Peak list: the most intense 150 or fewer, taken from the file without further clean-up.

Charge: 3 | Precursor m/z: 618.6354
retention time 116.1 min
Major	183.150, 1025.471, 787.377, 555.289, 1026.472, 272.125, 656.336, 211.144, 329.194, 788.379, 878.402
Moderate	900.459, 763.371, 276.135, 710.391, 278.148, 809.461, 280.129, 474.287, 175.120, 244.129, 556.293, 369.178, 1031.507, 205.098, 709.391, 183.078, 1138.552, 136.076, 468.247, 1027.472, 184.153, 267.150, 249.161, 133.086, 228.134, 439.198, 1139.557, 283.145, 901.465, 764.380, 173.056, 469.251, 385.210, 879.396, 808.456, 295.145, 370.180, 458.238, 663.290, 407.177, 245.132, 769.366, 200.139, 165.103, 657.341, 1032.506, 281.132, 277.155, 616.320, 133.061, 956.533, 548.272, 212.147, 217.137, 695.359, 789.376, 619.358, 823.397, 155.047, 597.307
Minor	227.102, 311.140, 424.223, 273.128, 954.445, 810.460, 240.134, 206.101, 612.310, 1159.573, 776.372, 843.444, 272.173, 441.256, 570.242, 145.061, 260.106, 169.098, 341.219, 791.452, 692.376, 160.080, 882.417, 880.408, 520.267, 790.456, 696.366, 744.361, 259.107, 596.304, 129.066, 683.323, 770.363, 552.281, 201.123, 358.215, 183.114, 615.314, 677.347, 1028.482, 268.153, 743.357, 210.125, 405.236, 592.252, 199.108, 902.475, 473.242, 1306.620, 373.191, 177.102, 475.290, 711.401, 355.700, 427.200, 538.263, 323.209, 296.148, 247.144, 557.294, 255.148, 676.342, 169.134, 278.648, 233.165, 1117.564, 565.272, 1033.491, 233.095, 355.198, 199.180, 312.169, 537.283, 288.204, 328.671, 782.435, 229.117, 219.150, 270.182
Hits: {"DGVLYFQMIMTPEGPR": 0.99}
Elemental formula: C83H128N20O24S2 | Calculated monoisotopic mass: 1852.8852 Da | Precursor mass error: -0.4 ppm | Share of listed intensity explained: 38% | Protein: ATP-dependent carboxylate-amine ligase domain protein, ATP-grasp (Pden_3552, A1B7X8) | Taxon: Paracoccus denitrificans | Order not shown by the fragments: D1-G2
Fragment annotation: immonium Y 136.076, a2 145.061, b2-H2O 155.047, y3++ 165.103, b2 173.056, y1 175.120, a3 244.129, y2-NH3 255.148, internal GVL 270.182, b3 272.125, y2 272.173, b3 isotope 273.128, y5++ 278.148, y5++ isotope 278.648, y3-NH3 312.169, y6++ 328.671, y3 329.194, internal QMI 373.191, b4 385.210, internal FQM 407.177, internal LYF 424.223, internal YFQ 439.198, y4 458.238, y5-H2O 537.283, y5-NH3 538.263, b5 548.272, internal LYFQ 552.281, y5 555.289, y5 isotope 556.293, y5 2nd isotope 557.294, internal YFQM 570.242, y6 656.336, y6 isotope 657.341, y7-H2O 769.366, y7-H2O isotope 770.363, y7 787.377, y7 isotope 788.379, y7 2nd isotope 789.376, b7 823.397, y8 900.459, y8 isotope 901.465, y8 2nd isotope 902.475, b8 954.445, y9 1031.507, y9 isotope 1032.506, y10 1159.573, y11 1306.620

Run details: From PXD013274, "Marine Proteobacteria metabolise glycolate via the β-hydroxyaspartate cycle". The biological material was derived from Paracoccus denitrificans PD1222. Digestion: trypsin. Instrument for these spectra: Q Exactive.